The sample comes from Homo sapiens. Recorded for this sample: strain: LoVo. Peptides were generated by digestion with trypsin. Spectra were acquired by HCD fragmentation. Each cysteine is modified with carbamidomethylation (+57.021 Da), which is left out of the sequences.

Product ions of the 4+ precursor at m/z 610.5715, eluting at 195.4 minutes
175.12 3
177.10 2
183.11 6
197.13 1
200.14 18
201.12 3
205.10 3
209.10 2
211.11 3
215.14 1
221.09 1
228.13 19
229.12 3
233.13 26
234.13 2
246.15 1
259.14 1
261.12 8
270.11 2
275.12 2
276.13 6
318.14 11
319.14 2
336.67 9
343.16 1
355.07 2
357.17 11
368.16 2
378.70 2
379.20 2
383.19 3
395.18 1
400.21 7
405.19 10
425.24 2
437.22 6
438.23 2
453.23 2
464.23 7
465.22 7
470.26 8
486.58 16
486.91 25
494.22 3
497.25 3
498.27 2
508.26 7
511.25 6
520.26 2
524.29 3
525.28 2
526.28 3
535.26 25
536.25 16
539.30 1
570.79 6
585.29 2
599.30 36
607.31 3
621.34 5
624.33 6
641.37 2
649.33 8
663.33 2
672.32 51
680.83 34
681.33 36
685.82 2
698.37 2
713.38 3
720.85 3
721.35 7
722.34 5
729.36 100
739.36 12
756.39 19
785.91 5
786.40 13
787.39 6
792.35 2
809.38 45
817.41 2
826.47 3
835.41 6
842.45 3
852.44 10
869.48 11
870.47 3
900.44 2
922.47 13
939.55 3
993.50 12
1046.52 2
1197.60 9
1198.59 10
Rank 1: NLELK(carb)DLLPYGFAIHHAGMTR, probability 80% / (carb)-NLELKDLLPYGFAIHHAGMTR, probability 15%
The fragments leave the site open.
From protein: U5 small nuclear ribonucleoprotein 200 kDa helicase (SNRNP200, O75643)
Location: 771-791
Protein's organism: Homo sapiens
Neutral mass: 2438.257 Da
Peak assignments under the best match:
175.12: y1 +R
464.23: y4 +GMT
535.26: y5 +A
672.32: y6 +H
336.67: y6++
809.38: y7 +H
405.19: y7++
922.47: y8 +I
993.50: y9 +A
497.25: y9++
570.79: y10++ +F
1197.60: y11 +G
599.30: y11++
680.83: y12++ +Y
729.36: y13++ +P
486.58: y13+++
785.91: y14++ +L
842.45: y15++ +L
228.13: b2 +NL
357.17: b3 +E
470.26: b4 +L
641.37: b5 +K(carb)
756.39: b6 +D
378.70: b6++
869.48: b7 +L
259.14: y2-NH3
792.35: y7-NH3
720.85: y13-NH3++
211.11: b2-NH3
453.23: b4-NH3
624.33: b5-NH3
739.36: b6-NH3
852.44: b7-NH3
200.14: a2
177.10: internal GF-CO
201.12: internal DL-CO
205.10: internal GF
209.10: internal HA
221.09: internal YG
229.12: internal DL
233.13: internal PY-CO
261.12: internal PY
275.12: internal HH
276.13: internal GFA
318.14: internal PYG
368.16: internal YGF
400.21: internal LK(carb)D
649.33: internal PYGFAI
486.91: y13+++ M+1
681.33: y12++ M+1